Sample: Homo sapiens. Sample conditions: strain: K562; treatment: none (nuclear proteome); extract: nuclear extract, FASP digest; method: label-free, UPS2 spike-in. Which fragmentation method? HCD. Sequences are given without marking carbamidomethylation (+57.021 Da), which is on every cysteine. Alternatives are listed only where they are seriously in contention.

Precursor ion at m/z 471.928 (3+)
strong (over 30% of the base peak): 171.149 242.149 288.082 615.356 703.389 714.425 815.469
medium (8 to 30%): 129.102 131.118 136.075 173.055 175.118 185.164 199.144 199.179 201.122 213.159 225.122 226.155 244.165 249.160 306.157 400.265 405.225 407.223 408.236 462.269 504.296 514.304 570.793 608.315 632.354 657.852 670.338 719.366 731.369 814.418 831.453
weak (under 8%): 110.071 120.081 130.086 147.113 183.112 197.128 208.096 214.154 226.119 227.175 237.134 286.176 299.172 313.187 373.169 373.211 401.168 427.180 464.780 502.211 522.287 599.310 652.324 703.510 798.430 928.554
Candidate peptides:
#1 VVGDDLTVTNPKR - 99%
Modifications: none; Molecular formula: C60H104N18O21; Theoretical neutral mass: 1412.7623 Da; From protein: Alpha-enolase (ENO1, P06733); Location: 315-327; Residues whose order the peaks leave open: G3-D4, P11-K12
Ions assigned: 171.149 a2+; 175.118 y1+; 199.144 b2+; 288.082 internal-GDD; 299.172 y5-H2O++; 400.265 y3+; 401.168 internal-GDDL; 408.236 y7++; 464.780 y8++; 514.304 y4+; 522.287 y9++; 570.793 y10-H2O++; 599.310 b6+; 608.315 y11++; 615.356 y5+; 657.852 y12++; 714.425 y6+; 815.469 y7+; 928.554 y8+